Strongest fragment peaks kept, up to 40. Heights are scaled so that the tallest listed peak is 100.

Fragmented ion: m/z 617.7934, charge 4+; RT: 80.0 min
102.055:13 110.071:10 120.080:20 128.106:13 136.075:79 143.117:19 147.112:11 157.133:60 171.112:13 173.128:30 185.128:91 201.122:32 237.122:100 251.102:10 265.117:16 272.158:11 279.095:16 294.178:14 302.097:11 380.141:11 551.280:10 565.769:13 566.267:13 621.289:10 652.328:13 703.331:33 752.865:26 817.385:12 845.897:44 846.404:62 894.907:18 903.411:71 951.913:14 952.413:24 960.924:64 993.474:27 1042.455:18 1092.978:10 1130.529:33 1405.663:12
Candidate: IAVTYDN[Deamidated]GEVFQHFGHTEQFK, 99%
Chemical formula: C113H158N28O35; Theoretical neutral mass: 2467.1444 Da; Mass error: +0.0 ppm; Intensity explained: 97%; Bond coverage: 16 of 20; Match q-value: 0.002; Protein match: DUF134 domain-containing protein (GXM18_27220, A0ABX6JJ92); Protein positions: 119-139; Order not fixed by the main ion series: I1-A2, F11-Q12, G15-H16, E18-Q19
Peak annotations: 102.055: imm. E, 110.071: imm. H, 120.080: imm. F, 136.075: imm. Y, 143.117: int. AV-CO, 147.112: y1, 157.133: a2, 171.112: int. AV, 173.128: int. VT-CO, 185.128: b2, 201.122: int. VT, 237.122: int. TY-CO, 251.102: int. YD-CO, 265.117: int. TY, 272.158: int. AVT, 279.095: int. YD, 294.178: y2, 302.097: int. N[Deamidated]GE, 380.141: int. TYD, 551.280: y4, 565.769: y9^2, 566.267: y9^2 iso1, 621.289: y10-NH3^2, 652.328: y5, 703.331: y11^2, 752.865: y12^2, 817.385: y13^2, 845.897: y14^2, 846.404: y7, 903.411: y15^2, 951.913: y16-H2O^2, 952.413: y16-NH3^2, 960.924: y16^2, 993.474: y8, 1042.455: y17^2, 1092.978: y18^2, 1130.529: y9, 1405.663: y11

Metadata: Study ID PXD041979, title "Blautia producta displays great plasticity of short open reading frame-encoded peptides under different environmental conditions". Derived from Blautia producta ATCC 27340 = DSM 2950. The sample: strain: DSM 2950; genome: CP039126; material: cells; time: exponential phase; medium: YCFA; extract: low-molecular-weight fraction, basic depletion (ACN/TEAB). Digested with trypsin. For these spectra the fragmentation method was HCD.